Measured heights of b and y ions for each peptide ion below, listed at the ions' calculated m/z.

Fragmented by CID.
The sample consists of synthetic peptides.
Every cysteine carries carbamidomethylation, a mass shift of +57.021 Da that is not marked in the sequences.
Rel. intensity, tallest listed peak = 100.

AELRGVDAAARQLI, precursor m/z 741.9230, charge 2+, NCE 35
[
> 442.235 (1) <b9²⁺>
> 470.272 (5) <b4>
> 529.346 (2) <y4>
> 555.804 (8) <b11²⁺>
> 585.341 (9) <y11²⁺>
> 600.383 (2) <y5>
> 619.834 (3) <b12²⁺>
> 626.362 (2) <b6>
> 641.883 (100) <y12²⁺>
> 671.420 (3) <y6>
> 676.376 (3) <b13²⁺>
> 706.404 (1) <y13²⁺>
> 742.457 (3) <y7>
> 812.426 (2) <b8>
> 857.484 (4) <y8>
> 883.463 (4) <b9>
> 954.500 (3) <b10>
> 956.552 (1) <y9>
> 1013.574 (11) <y10>
]

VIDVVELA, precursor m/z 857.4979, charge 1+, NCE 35
[
> 328.187 (2) <b3>
> 427.255 (4) <b4>
> 526.324 (9) <b5>
> 645.345 (1) <y6>
> 655.366 (40) <b6>
> 758.429 (2) <y7>
> 768.450 (100) <b7>
]

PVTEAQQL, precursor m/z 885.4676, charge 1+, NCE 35
[
> 260.160 (1) <y2>
> 298.176 (4) <b3>
> 388.219 (6) <y3>
> 427.219 (18) <b4>
> 459.256 (4) <y4>
> 498.256 (27) <b5>
> 588.299 (4) <y5>
> 626.314 (74) <b6>
> 689.346 (19) <y6>
> 754.373 (100) <b7>
]

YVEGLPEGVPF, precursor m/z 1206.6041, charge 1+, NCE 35
[
> 562.287 (4) <b5>
> 645.324 (23) <y6>
> 758.408 (1) <y7>
> 788.383 (2) <b7>
> 815.430 (4) <y8>
> 845.404 (7) <b8>
> 944.472 (100) <y9>
> 1041.525 (2) <b10>
]

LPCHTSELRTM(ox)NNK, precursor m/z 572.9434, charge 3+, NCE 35
[
> 211.144 (3) <b2>
> 371.175 (9) <b3>
> 446.737 (70) <y7²⁺>
> 469.724 (6) <b8²⁺>
> 508.234 (12) <b4>
> 511.258 (6) <y8²⁺>
> 522.234 (3) <y4>
> 547.774 (6) <b9²⁺>
> 554.774 (39) <y9²⁺>
> 605.298 (27) <y10²⁺>
> 609.281 (3) <b5>
> 671.816 (3) <b11²⁺>
> 673.828 (73) <y11²⁺>
> 696.313 (3) <b6>
> 728.837 (6) <b12²⁺>
> 753.843 (100) <y12²⁺>
> 785.859 (12) <b13²⁺>
> 802.369 (39) <y13²⁺>
> 825.356 (27) <b7>
]

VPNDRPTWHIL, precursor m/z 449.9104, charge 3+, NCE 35
[
> 197.128 (6) <b2>
> 245.186 (6) <y2>
> 383.716 (20) <y6²⁺>
> 426.198 (11) <b4>
> 519.280 (6) <y8²⁺>
> 552.273 (43) <b9²⁺>
> 568.324 (6) <y4>
> 576.301 (34) <y9²⁺>
> 608.815 (11) <b10²⁺>
> 624.828 (100) <y10²⁺>
> 679.352 (17) <b6>
> 766.425 (11) <y6>
]

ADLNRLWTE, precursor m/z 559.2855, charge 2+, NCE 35
[
> 187.071 (2) <b2>
> 249.108 (44) <y2>
> 300.155 (4) <b3>
> 342.195 (1) <b6²⁺>
> 409.711 (2) <y6²⁺>
> 414.198 (5) <b4>
> 435.187 (28) <y3>
> 466.253 (22) <y7²⁺>
> 485.759 (41) <b8²⁺>
> 523.767 (4) <y8²⁺>
> 548.271 (5) <y4>
> 570.299 (12) <b5>
> 683.383 (50) <b6>
> 704.373 (5) <y5>
> 818.416 (9) <y6>
> 869.463 (100) <b7>
> 931.500 (4) <y7>
> 970.510 (32) <b8>
]

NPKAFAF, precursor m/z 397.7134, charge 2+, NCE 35
[
> 166.086 (83) <y1>
> 212.103 (2) <b2>
> 237.123 (14) <y2>
> 315.174 (10) <b6²⁺>
> 340.198 (4) <b3>
> 340.692 (40) <y6²⁺>
> 384.192 (4) <y3>
> 411.235 (3) <b4>
> 455.229 (3) <y4>
> 558.303 (13) <b5>
> 583.324 (7) <y5>
> 629.341 (100) <b6>
> 680.377 (4) <y6>
]

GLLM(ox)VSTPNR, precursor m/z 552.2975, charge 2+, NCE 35
[
> 171.113 (2) <b2>
> 175.119 (2) <y1>
> 284.197 (8) <b3>
> 287.651 (1) <y5²⁺>
> 289.162 (3) <y2>
> 386.215 (81) <y3>
> 410.703 (15) <y7²⁺>
> 431.232 (25) <b4>
> 467.245 (76) <y8²⁺>
> 487.262 (69) <y4>
> 523.787 (33) <y9²⁺>
> 530.301 (96) <b5>
> 574.294 (100) <y5>
> 617.333 (44) <b6>
> 673.363 (50) <y6>
> 718.380 (33) <b7>
> 815.433 (1) <b8>
> 820.398 (29) <y7>
> 929.476 (3) <b9>
> 933.482 (5) <y8>
]

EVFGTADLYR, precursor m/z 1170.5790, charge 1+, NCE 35
[
> 338.182 (1) <y2>
> 433.208 (1) <b4>
> 451.266 (100) <y3>
> 566.293 (9) <y4>
> 605.293 (3) <b6>
> 637.330 (5) <y5>
> 720.320 (7) <b7>
> 738.378 (4) <y6>
> 795.400 (11) <y7>
> 833.404 (4) <b8>
> 942.468 (10) <y8>
> 996.467 (2) <b9>
> 1041.536 (64) <y9>
]

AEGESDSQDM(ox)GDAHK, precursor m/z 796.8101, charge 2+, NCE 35
[
> 258.108 (8) <b3>
> 284.172 (6) <y2>
> 355.209 (27) <y3>
> 387.151 (8) <b4>
> 470.236 (5) <y4>
> 474.183 (8) <b5>
> 502.709 (10) <y9²⁺>
> 527.257 (22) <y5>
> 589.210 (48) <b6>
> 603.738 (16) <y11²⁺>
> 668.260 (8) <y12²⁺>
> 674.293 (97) <y6>
> 676.242 (7) <b7>
> 696.770 (100) <y13²⁺>
> 723.757 (10) <b14²⁺>
> 761.292 (42) <y14²⁺>
> 789.320 (38) <y7>
> 804.301 (6) <b8>
> 917.378 (12) <y8>
> 919.328 (80) <b9>
> 1004.410 (86) <y9>
> 1066.363 (18) <b10>
> 1119.437 (40) <y10>
> 1206.469 (68) <y11>
> 1238.411 (24) <b12>
> 1309.448 (10) <b13>
> 1392.533 (8) <y13>
]

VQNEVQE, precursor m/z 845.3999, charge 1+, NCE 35
[
> 276.119 (6) <y2>
> 342.177 (4) <b3>
> 375.187 (3) <y3>
> 471.220 (43) <b4>
> 504.230 (2) <y4>
> 570.288 (100) <b5>
> 618.273 (22) <y5>
> 698.347 (69) <b6>
]

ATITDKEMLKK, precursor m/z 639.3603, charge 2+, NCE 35
[
> 275.208 (4) <y2>
> 387.224 (1) <b4>
> 388.292 (2) <y3>
> 388.739 (1) <y6²⁺>
> 496.776 (8) <y8²⁺>
> 502.251 (5) <b5>
> 519.332 (7) <y4>
> 553.318 (21) <y9²⁺>
> 566.308 (5) <b10²⁺>
> 603.842 (12) <y10²⁺>
> 630.346 (100) <b6>
> 648.375 (3) <y5>
> 759.388 (5) <b7>
> 776.470 (15) <y6>
> 890.429 (6) <b8>
> 891.497 (9) <y7>
> 992.544 (15) <y8>
> 1003.513 (18) <b9>
> 1105.629 (4) <y9>
> 1131.608 (13) <b10>
]

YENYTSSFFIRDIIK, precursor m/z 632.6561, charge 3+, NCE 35
[
> 293.113 (9) <b2>
> 407.156 (2) <b3>
> 570.219 (3) <b4>
> 613.351 (4) <y10²⁺>
> 663.874 (10) <y11²⁺>
> 745.406 (17) <y12²⁺>
> 802.428 (100) <y13²⁺>
> 866.949 (13) <y14²⁺>
> 992.400 (1) <b8>
]